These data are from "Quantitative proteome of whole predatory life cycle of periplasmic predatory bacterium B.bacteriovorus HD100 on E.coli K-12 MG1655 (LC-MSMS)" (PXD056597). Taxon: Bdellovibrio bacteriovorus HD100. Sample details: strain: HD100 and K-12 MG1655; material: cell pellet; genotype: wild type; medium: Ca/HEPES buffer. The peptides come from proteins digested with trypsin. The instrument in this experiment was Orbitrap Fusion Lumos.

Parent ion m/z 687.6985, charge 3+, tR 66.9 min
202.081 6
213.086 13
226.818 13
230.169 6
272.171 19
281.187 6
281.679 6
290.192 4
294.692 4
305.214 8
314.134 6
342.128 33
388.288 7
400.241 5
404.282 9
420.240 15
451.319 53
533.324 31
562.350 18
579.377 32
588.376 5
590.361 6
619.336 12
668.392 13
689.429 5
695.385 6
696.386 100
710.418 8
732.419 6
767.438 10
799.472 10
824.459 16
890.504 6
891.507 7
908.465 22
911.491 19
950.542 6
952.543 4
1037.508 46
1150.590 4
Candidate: (tmtpro)-DLYPDEISGGMQK(tmtpro)
Certainty: confident
Next best: none
Modifications: a TMTpro tag on the N-terminus and a TMTpro tag on K13 | Molecular formula: C78[13C]14H147N17[15N]4O29S | Matched intensity: 76% | Bonds covered: 11 of 12 | Source protein: ABC transporter, ATP-binding protein (Bd3807, Q6MGW2) | Organism: Bdellovibrio bacteriovorus | Order not fixed by the main ion series: P4-D5
Ions assigned:
202.081  internal SGG
213.086  internal PD
281.679  y2-NH3 2+
290.192  y2 2+
305.214  whole tag
342.128  internal PDE
420.240  b1
451.319  y1
533.324  b2
562.350  y2-NH3
579.377  y2
668.392  a3
696.386  b3
710.418  y3
767.438  y4
824.459  y5
908.465  b5
911.491  y6
1037.508  b6
1150.590  b7